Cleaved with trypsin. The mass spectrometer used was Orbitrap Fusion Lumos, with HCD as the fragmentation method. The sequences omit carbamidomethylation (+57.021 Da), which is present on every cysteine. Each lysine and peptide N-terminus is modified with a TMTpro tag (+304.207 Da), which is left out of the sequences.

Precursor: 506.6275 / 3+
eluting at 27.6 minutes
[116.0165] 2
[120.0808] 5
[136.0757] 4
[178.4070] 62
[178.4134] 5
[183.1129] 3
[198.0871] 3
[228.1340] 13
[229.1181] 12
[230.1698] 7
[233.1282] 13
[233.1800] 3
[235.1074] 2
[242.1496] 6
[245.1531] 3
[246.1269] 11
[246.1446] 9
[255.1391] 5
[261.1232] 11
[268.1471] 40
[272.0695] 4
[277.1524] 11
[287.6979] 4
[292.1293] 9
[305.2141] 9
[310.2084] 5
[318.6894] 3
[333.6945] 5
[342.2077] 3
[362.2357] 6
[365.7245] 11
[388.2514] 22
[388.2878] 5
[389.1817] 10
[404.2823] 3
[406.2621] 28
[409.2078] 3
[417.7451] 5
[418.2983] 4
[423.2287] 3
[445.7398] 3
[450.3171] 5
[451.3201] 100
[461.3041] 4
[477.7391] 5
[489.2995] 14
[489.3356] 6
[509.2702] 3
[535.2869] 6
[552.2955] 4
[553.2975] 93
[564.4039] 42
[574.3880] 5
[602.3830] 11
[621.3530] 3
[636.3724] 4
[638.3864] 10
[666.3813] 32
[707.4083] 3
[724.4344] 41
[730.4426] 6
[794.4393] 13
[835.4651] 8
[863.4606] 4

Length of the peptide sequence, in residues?
Peptide length = 7 residues.

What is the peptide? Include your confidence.
TM(+15.99)LQCLK
Assignment confidence: 99%
Other contenders: none in contention

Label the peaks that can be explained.
451.3201 y1; 564.4039 y2; 724.4344 y3; 406.2621 b1; 553.2975 b2; 666.3813 b3; 794.4393 b4; 707.4083 y3-NH3; 835.4651 y4-NH3; 489.2995 b2-CH4SO; 535.2869 b2-H2O; 602.3830 b3-CH4SO; 730.4426 b4-CH4SO; 638.3864 a3; 242.1496 internal LQ; 305.2141 cleaved tag

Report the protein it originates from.
Golgi apparatus protein 1 (GLG1, Q92896), residues 899 to 905.

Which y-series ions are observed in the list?
y1, y2 and y3.